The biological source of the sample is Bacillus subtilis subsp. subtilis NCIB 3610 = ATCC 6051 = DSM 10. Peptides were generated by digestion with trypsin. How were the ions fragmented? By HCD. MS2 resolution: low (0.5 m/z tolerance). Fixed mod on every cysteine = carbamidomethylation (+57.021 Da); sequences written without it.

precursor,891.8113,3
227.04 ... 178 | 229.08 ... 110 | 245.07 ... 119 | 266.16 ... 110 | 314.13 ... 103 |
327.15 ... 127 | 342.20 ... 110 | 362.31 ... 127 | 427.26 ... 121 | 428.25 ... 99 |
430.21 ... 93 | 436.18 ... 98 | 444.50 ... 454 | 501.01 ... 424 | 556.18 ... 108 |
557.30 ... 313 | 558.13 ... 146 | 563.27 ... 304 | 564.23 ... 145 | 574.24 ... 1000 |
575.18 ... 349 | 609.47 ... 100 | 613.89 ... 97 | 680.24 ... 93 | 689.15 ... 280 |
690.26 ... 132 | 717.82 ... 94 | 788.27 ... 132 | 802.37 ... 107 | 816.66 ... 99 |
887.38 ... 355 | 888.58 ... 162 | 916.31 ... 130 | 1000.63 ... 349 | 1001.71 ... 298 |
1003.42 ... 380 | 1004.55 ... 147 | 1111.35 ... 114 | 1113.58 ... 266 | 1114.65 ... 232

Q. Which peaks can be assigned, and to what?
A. {"362.31": "y3", "574.24": "y5", "689.15": "y6", "802.37": "y7", "916.31": "y8", "1003.42": "y9", "563.27": "b5", "788.27": "b7", "887.38": "b8", "444.50": "b8 2+", "1000.63": "b9", "501.01": "b9 2+", "1113.58": "b10", "557.30": "b10 2+", "613.89": "b11 2+", "556.18": "y5-H2O", "564.23": "b5 isotope", "575.18": "y5 isotope", "690.26": "y6 isotope", "888.58": "b8 isotope", "1004.55": "y9 isotope", "1114.65": "b10 isotope"}

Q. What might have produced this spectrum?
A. AILHQPQVLILDESLSNIDPDNTK
ID confidence: very high, 99%

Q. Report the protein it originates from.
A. SPbeta prophage-derived sublancin-168-processing and transport ATP-binding protein SunT (sunT, P68579), residues 632 to 655.

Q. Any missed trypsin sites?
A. None present.

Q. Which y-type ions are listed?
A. y3, y5, y6, y7, y8 and y9.

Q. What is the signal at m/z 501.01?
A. The peak at m/z 501.01 is b9 2+: the first 9 residues (AILHQPQVL), charge 2+.